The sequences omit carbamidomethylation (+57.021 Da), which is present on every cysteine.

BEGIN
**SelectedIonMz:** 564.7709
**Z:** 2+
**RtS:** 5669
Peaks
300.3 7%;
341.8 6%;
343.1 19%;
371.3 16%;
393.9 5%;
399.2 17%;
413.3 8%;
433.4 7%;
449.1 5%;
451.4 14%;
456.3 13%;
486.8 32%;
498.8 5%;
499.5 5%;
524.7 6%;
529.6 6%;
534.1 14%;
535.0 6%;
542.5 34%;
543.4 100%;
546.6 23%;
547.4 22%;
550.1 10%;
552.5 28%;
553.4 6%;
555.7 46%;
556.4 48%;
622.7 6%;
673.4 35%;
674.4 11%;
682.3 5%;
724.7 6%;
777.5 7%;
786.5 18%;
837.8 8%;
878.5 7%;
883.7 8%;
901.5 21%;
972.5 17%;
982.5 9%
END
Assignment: [Carbamyl]-LADLMEEHK
Probability: 0.90
PTMs: carbamylation on the N-terminus; Theoretical neutral mass: 1127.5281 Da; Precursor mass error: -0.8 ppm; Bond coverage: 7 of 8; Taxon: Bacillus subtilis; Observed mass: 1127.527 Da
Fragment assignments:
- b3, 343.1
- y6++, 393.9
- y3, 413.3
- y7++, 451.4
- b4, 456.3
- y8++, 486.8
- y4, 542.5
- precursor-H2O++, 555.7
- y5, 673.4
- y5 isotope, 674.4
- y6, 786.5
- y7, 901.5
- y8, 972.5
- b8, 982.5

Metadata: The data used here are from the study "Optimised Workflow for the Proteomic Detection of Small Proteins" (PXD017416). Species: Bacillus subtilis subsp. subtilis str. 168. Conditions of this sample: strain: 168 trp+; material: cells; extract: Lys-C digest; method: LTQ Orbitrap Elite, CID. Fragmentation technique: CID. Fragments were measured at unit resolution, so match them within 0.5 m/z.